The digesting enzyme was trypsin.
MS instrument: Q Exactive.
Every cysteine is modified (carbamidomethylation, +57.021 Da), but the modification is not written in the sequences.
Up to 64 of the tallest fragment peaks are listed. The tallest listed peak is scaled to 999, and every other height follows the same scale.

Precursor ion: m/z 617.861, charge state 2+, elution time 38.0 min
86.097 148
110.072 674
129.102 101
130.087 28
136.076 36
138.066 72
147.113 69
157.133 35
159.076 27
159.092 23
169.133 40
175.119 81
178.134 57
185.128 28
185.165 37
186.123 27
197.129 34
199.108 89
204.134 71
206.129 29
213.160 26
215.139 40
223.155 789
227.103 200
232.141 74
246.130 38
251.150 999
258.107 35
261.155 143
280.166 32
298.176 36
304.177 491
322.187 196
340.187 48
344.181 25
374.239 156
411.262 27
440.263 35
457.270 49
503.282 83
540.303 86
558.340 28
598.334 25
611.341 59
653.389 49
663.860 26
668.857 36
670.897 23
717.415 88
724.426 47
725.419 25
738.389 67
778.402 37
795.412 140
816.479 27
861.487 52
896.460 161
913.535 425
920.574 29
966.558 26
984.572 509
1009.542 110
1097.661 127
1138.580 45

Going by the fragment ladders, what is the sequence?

The precursor sits at m/z 617.861 with charge 2+, so the neutral mass is 1233.707 Da.

Reading the y ions from the C-terminus, with water plus a proton (19.018) as the start:
y1 147.113: +128.095 = K
y2 204.134: +57.021 = G
y3 261.155: +57.021 = G
y4 374.239: +113.084 = L/I
y5 503.282: +129.043 = E
y7 717.415: +214.133 = possibly L/I + T
y8 816.479: +99.064 = V
y9 913.535: +97.056 = P
y10 984.572: +71.037 = A
y11 1097.661: +113.089 = L/I
From the final y ion to the full peptide (MH+): 137.05 = H

The b-ion series, read from the N-terminus, with a start of 1.007 (one proton):
b2 251.150: +250.143 = possibly H + L/I
b3 322.187: +71.037 = A
b? 861.487: +539.300 = unidentified residues

Putting the steps together: HLAPV[214.133 Da]ELGGK. This is not a full sequence. Any L could be I.

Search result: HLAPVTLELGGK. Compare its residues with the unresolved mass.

TL accounts for the 214.133 gap (calc. 214.132).
Calculated mass 1233.708 Da; observed 1233.707 Da.

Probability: 99%
Identified fragments: 147.113 -> y1 | 204.134 -> y2 | 261.155 -> y3 | 374.239 -> y4 | 503.282 -> y5 | 717.415 -> y7 | 816.479 -> y8 | 913.535 -> y9 | 457.270 -> y9 2+ | 984.572 -> y10 | 1097.661 -> y11 | 251.150 -> b2 | 322.187 -> b3 | 861.487 -> b8 | 129.102 -> y1-H2O | 130.087 -> y1-NH3 | 186.123 -> y2-H2O | 966.558 -> y10-H2O | 304.177 -> b3-H2O | 223.155 -> a2 | 157.133 -> LA-CO internal | 169.133 -> PV-CO internal | 185.128 -> LA internal | 197.129 -> PV internal | 215.139 -> TL internal | 280.166 -> PVT-H2O internal | 298.176 -> PVT internal | 344.181 -> TLE internal | 411.262 -> PVTL internal | 540.303 -> PVTLE internal | 653.389 -> PVTLEL internal | 86.097 -> immonium L/I | 110.072 -> immonium H